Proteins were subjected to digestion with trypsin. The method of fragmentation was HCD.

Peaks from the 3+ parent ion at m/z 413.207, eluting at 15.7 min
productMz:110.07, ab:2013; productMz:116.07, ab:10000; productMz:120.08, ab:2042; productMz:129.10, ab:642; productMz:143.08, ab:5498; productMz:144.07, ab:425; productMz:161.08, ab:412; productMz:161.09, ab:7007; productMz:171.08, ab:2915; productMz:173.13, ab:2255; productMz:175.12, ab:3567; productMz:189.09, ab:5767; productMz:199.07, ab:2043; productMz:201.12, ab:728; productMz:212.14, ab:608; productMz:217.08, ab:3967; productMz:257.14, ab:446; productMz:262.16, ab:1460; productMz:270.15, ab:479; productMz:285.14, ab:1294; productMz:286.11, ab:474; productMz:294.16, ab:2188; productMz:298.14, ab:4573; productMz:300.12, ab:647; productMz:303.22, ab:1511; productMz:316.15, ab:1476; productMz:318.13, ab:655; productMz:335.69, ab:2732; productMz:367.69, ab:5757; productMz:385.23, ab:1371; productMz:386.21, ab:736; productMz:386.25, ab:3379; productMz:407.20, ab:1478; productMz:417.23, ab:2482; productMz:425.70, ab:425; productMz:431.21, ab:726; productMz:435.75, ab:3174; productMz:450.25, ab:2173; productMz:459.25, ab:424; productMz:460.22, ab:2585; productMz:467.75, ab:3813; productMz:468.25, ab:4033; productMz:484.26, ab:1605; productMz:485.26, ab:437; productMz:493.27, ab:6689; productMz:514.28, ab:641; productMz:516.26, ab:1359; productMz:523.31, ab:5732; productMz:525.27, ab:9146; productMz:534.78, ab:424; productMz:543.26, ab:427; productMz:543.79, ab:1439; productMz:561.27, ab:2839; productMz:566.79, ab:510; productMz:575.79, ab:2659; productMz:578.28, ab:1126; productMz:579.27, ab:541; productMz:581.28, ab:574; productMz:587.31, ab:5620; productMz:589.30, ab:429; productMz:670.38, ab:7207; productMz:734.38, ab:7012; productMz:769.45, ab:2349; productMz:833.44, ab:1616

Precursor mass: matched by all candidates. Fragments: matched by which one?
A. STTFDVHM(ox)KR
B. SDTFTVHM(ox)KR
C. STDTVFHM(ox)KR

The answer is C. For the b and y ions, the match counts are 8 for A, 7 for B and 13 for C.

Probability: 0.99
Identified fragments:
  110.07 imm. H
  120.08 imm. F
  161.09 a2
  171.08 b2-18
  173.13 int. TV-28
  175.12 y1
  189.09 b2
  199.07 int. TD-18
  201.12 int. TV
  217.08 int. TD
  257.14 int. FH-28
  262.16 y4-64(2+)
  285.14 int. FH
  286.11 b3-18
  294.16 y4(2+)
  298.14 int. DTV-18
  300.12 int. TDT-18
  303.22 y2
  316.15 int. DTV
  318.13 int. TDT
  335.69 y5-64(2+)
  367.69 y5(2+)
  385.23 y6-64(2+)
  386.25 y3-64
  407.20 p-18(3+)
  417.23 y6(2+)
  435.75 y7-64(2+)
  450.25 y3
  467.75 y7(2+)
  468.25 y7(2+)+i
  493.27 y8-64(2+)
  516.26 y8-18(2+)
  523.31 y4-64
  525.27 y8(2+)
  543.79 y9-64(2+)
  566.79 y9-18(2+)
  575.79 y9(2+)
  587.31 y4
  670.38 y5-64
  734.38 y5
  769.45 y6-64
  833.44 y6